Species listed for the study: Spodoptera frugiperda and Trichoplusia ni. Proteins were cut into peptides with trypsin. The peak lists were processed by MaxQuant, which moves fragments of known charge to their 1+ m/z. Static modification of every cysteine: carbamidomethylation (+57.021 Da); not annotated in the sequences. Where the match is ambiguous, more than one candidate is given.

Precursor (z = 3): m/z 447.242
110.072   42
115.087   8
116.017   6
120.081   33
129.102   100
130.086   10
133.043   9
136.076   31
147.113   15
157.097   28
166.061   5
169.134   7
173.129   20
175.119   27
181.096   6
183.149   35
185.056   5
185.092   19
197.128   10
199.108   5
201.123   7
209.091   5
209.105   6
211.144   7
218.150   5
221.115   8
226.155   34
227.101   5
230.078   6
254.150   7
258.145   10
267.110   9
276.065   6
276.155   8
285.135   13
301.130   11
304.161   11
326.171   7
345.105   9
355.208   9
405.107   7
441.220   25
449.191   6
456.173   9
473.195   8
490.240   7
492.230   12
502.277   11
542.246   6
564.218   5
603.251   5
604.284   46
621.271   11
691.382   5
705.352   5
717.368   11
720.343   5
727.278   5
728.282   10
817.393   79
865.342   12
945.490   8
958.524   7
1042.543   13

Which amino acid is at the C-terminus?
Lysine, written K.

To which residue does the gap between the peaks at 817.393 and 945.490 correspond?
Difference 128.097, in line with lysine (K) (residue mass 128.095).

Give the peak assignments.
129.102: y1-H2O
130.086: y1-NH3
147.113: y1
157.097: a2
185.092: b2
258.145: y2-H2O
276.155: y2
326.171: int PVE
492.230: y4
542.246: int PVESE
621.271: y5
720.343: y6
817.393: y7
945.490: y8
1042.543: y9

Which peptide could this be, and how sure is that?
  SPIPKPVESEEK - 0.99

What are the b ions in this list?
b2.

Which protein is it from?
non-specific serine/threonine protein kinase (SFRICE_002002, A0A2H1W2F8, Spodoptera frugiperda), residues 513 to 524 (not unique: other genes encoding it, 1).

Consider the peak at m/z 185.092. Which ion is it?
m/z 185.092 is labelled b2, which refers to the first 2 residues (SP), charge 1+.